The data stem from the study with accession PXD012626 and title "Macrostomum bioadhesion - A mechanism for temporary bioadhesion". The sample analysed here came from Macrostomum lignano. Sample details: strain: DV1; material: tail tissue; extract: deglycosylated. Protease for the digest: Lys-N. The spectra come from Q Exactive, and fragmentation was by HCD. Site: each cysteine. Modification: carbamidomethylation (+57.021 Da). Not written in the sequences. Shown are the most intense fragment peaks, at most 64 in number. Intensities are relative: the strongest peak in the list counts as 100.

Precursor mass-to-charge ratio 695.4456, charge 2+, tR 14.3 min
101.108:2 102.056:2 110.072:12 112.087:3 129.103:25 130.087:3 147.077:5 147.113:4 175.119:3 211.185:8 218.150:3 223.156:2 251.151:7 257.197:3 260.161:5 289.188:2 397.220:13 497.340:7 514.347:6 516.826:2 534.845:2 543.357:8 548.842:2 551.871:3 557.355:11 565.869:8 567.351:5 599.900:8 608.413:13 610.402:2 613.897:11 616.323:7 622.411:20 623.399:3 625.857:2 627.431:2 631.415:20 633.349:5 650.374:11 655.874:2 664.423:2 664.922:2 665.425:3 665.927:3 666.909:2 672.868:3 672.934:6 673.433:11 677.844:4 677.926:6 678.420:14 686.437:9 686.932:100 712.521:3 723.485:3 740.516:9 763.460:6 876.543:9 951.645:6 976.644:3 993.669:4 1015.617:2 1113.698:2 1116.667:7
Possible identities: {"KKTRIIPRHLQ": 0.99}
Mods: none | Formula: C62H112N22O14 | Monoisotopic mass: 1388.8728 Da | Precursor error: +2.7 ppm | Intensity explained: 62% | Cleavages seen: 8 of 10 | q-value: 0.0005 | Measured neutral mass: 1388.877 Da
Annotated peaks: 686.93 -> precursor-17^2, 622.41 -> b10^2, 397.22 -> y3, 110.07 -> imm H, 557.36 -> b9-17^2, 613.90 -> b10-17^2, 650.37 -> y5, 740.52 -> b6, 686.44 -> precursor-18^2, 876.54 -> y7, 565.87 -> b9^2, 251.15 -> int. HL, 497.34 -> b8^2, 1116.67 -> y9-17, 514.35 -> b4, 763.46 -> y6, 633.35 -> y5-17, 147.08 -> y1, 567.35 -> y9^2, 260.16 -> y2, 993.67 -> b8, 257.20 -> b2, 712.52 -> a6, 976.64 -> b8-17, 723.49 -> b6-17, 112.09 -> imm R-17, 1113.70 -> b9-17, 223.16 -> int. HL-28, 516.83 -> y8^2, 101.11 -> a1, 610.40 -> b5-17, 627.43 -> b5, 1015.62 -> y8-17